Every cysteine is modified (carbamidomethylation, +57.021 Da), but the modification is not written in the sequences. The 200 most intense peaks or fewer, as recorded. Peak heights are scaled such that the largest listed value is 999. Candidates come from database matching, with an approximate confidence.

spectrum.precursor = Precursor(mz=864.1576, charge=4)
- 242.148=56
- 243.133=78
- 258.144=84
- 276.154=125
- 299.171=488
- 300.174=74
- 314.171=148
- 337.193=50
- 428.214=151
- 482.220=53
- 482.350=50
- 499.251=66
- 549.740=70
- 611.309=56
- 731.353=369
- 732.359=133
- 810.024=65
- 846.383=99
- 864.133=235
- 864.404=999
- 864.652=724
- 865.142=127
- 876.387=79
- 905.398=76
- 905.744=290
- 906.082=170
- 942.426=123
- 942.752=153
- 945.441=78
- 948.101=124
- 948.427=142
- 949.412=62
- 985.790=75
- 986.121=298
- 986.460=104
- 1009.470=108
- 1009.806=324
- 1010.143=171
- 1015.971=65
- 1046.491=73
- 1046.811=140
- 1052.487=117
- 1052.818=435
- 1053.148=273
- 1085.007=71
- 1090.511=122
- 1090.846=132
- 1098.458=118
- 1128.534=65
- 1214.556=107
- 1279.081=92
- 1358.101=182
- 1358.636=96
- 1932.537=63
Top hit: NAIEALQSAEATSHAASSATSGTAKHDDPAATDEK
Reliability: 90%
Formula: C140H225N43O59; Calculated monoisotopic mass: 3452.5928 Da; Matched intensity: 37%; Bonds covered: 11 of 34; From protein: Mitochondrial SSU ribosomal protein (ECC02_002768, A0A7J6YC73); Protein positions: 308-342; Residues whose order the peaks leave open: N1-I3, A9-H14, A15-K25, H26-D27, P29-D33, E34-K35
Marked peaks:
b3+	299.171
y7+	731.353
y31+++ isotope	1009.806
y31+++ 2nd isotope	1010.143
b4+	428.214
internal AIE	314.171
y7+ isotope	732.359
y2+	276.154
y29+++	948.101
y10+	1098.458
y32+++	1052.487
y31+++	1009.470
y8+	846.383
y2-H2O+	258.144
y27+++	876.387
internal IE	243.133
y28+++	905.398
y30+++	985.790
b3+ isotope	300.174
y10++	549.740
b5+	499.251
y21++	1015.971
internal LQ	242.148
b5-NH3+	482.220

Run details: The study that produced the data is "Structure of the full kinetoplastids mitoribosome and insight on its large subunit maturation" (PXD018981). The study's record names Leishmania tarentolae and Trypanosoma cruzi cruzi. The digest was prepared with trypsin. These spectra were measured on Q Exactive.